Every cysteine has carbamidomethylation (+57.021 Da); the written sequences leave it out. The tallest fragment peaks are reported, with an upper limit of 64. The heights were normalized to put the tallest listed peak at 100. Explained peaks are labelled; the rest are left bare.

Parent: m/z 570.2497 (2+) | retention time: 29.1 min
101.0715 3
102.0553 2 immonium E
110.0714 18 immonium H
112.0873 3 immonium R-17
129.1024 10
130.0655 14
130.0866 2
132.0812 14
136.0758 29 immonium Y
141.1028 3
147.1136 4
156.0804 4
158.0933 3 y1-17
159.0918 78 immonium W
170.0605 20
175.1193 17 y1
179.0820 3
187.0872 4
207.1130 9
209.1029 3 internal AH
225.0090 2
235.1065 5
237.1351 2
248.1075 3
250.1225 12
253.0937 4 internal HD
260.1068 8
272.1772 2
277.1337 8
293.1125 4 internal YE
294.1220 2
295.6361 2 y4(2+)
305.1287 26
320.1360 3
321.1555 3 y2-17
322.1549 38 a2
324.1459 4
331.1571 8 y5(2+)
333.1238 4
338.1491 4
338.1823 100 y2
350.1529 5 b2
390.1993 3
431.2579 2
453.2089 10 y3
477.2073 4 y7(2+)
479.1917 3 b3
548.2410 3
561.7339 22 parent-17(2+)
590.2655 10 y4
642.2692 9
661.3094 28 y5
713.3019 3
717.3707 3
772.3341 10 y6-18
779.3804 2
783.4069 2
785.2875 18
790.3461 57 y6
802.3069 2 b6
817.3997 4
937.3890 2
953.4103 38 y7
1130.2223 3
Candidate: WYEAHDYR
Estimated probability: 99%
Mods: none | Theoretical neutral mass: 1138.4832 Da | Mass error: +1.4 ppm | Bonds covered: 7 of 7 | Order not fixed by the main ion series: none

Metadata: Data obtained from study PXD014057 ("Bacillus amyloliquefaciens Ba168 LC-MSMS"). The sample under study is from Bacillus amyloliquefaciens. Sample details: strain: Ba168 (CGMCC 6462); material: culture supernatant proteins; medium: inorganic nitrogen medium (glucose, ammonium sulfate); time: 72 h; extract: ammonium sulfate precipitate, tryptic digest. Digest: trypsin. Analysis was carried out on Q Exactive.